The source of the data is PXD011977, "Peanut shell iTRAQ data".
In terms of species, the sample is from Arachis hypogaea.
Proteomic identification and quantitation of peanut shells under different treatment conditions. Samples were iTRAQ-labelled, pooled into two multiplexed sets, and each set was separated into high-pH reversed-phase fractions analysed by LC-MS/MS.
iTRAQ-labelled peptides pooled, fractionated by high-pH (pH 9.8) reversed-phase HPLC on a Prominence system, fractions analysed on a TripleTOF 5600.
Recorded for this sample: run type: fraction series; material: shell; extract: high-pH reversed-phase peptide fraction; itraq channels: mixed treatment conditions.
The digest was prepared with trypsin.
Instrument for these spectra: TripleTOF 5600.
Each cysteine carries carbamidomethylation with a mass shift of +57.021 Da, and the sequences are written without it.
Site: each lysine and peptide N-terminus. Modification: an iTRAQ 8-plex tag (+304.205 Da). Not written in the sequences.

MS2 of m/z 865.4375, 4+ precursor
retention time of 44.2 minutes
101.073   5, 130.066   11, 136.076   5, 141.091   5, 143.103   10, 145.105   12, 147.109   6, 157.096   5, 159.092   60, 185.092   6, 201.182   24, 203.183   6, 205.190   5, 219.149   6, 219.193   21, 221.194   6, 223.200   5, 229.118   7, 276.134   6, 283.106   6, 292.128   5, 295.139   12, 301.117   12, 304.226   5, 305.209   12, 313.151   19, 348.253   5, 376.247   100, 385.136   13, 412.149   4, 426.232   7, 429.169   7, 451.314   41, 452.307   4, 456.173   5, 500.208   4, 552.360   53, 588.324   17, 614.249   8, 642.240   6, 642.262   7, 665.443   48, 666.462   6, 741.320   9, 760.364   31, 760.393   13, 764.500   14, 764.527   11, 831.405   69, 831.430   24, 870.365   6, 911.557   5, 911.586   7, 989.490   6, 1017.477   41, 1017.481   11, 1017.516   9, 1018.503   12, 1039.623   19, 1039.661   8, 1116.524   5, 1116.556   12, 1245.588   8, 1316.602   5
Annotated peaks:
451.31	y1 +K
552.36	y2 +T
665.44	y3 +L
764.53	y4 +V
911.59	y5 +F
1039.62	y7 +GA
376.25	b1 +A
588.32	b3 +PN(deam)
760.36	b5 +GD
831.41	b6 +A
1017.48	b7 +W
1116.56	b8 +V
1245.59	b9 +E
348.25	a1
989.49	a7
157.10	int. SP-CO
185.09	int. SP
229.12	int. VE
276.13	int. GAF
292.13	int. QY
426.23	int. PSQI
429.17	int. N(deam)GQQ
136.08	imm(Y)
159.09	imm(W)
305.21	tag ion
ID: APN(deam)GDAWVEAN(deam)GQQYSPSQIGAFVLTK
Certainty: 80%
Competing matches: APN(deam)GDAWVEANGQQYSPSQIGAFVLTK as its M+1 isotope (5%)